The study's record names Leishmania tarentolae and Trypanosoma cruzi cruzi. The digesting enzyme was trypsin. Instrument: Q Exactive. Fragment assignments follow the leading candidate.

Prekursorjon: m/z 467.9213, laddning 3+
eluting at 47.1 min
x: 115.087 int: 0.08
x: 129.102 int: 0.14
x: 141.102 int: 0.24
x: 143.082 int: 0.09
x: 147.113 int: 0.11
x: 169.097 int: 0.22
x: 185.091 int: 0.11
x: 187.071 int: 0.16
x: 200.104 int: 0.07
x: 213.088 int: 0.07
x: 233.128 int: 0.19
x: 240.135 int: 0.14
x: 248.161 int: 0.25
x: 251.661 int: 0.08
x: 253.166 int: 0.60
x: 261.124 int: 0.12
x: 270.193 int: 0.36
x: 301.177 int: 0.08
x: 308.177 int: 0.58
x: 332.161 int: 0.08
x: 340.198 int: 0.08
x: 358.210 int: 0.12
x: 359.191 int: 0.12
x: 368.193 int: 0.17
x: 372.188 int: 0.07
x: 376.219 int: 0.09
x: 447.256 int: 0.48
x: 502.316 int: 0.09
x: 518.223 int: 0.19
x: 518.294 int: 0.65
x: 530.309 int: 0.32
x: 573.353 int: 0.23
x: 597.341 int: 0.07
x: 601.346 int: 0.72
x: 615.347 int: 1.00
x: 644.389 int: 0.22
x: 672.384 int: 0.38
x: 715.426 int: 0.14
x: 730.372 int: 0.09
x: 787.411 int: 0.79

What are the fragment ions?
m/z 147.113: y1
m/z 248.161: y2
m/z 376.219: y3
m/z 447.256: y4
m/z 518.294: y5
m/z 615.347: y6
m/z 308.177: y6^2
m/z 730.372: y7
m/z 270.193: b2
m/z 530.309: b4
m/z 601.346: b5
m/z 301.177: b5^2
m/z 672.384: b6
m/z 787.411: b7
m/z 129.102: y1-H2O
m/z 358.210: y3-H2O
m/z 359.191: y3-NH3
m/z 597.341: y6-H2O
m/z 253.166: b2-NH3
m/z 502.316: a4
m/z 573.353: a5
m/z 644.389: a6
m/z 115.087: internal AA-CO
m/z 141.102: internal PA-CO
m/z 143.082: internal AA
m/z 169.097: internal PA
m/z 185.091: internal DP-CO
m/z 187.071: internal AD
m/z 200.104: internal AQ
m/z 213.088: internal DP
m/z 233.128: internal PY-CO
m/z 240.135: internal PAA
m/z 261.124: internal PY
m/z 332.161: internal PYA
m/z 368.193: internal PAAQ
m/z 372.188: internal AAQT
m/z 518.223: internal PYAAD

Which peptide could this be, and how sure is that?
LRPYAADPAAQTK
Posterior probability: 0.99

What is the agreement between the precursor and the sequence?
Computed m/z 467.9210, giving +0.6 ppm error.

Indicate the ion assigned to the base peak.
That peak, m/z 615.347, is y6: the last 6 residues (PAAQTK), charge 1+.

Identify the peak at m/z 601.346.
The peak at m/z 601.346 comes from b5, that is, the first 5 residues (LRPYA), charge 1+.